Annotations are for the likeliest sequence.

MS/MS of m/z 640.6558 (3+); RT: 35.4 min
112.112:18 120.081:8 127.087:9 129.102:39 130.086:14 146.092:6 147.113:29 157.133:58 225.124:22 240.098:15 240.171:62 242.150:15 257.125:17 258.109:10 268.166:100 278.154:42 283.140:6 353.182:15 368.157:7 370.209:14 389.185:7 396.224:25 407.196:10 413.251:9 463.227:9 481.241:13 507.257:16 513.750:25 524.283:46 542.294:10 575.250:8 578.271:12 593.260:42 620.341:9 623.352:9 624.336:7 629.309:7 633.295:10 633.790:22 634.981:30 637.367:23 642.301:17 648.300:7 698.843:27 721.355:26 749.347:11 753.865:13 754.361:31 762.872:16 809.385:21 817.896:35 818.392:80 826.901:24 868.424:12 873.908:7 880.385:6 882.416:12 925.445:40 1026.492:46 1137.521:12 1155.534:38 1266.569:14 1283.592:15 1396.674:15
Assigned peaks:
147.113 y1+ +K
278.154 y2+ +M
407.196 y3+ +E
593.260 y5+ +GE
721.355 y6+ +K
868.424 y7+ +F
925.445 y8+ +G
463.227 y8++
1026.492 y9+ +T
513.750 y9++
1155.534 y10+ +E
578.271 y10++
1283.592 y11+ +Q
642.301 y11++
1396.674 y12+ +L
698.843 y12++
762.872 y13++ +Q
826.901 y14++ +Q
268.166 b2+ +(+26.02)-LQ
396.224 b3+ +Q
524.283 b4+ +Q
637.367 b5+ +L
129.102 y1-H2O+
130.086 y1-NH3+
389.185 y3-H2O+
575.250 y5-H2O+
1137.521 y10-H2O+
1266.569 y11-NH3+
633.295 y11-H2O++
633.790 y11-NH3++
753.865 y13-H2O++
754.361 y13-NH3++
817.896 y14-H2O++
818.392 y14-NH3++
882.416 y15-NH3++
507.257 b4-NH3+
620.341 b5-NH3+
112.112 a1+
240.171 a2+
634.981 p-NH3+++
240.098 int. QE-H2O
242.150 int. QL
257.125 int. QQ
258.109 int. QE
370.209 int. QQL
120.081 imm(F)
Putative peptide: (+26.02)-LQQQLQETGFKGEEMK [75%]

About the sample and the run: In terms of species, the sample is from Prevotella intermedia ATCC 25611 = DSM 20706. Conditions of this sample: strain: ATCC 25611. Protease for the digest: trypsin. Spectrometer: Orbitrap Fusion Lumos.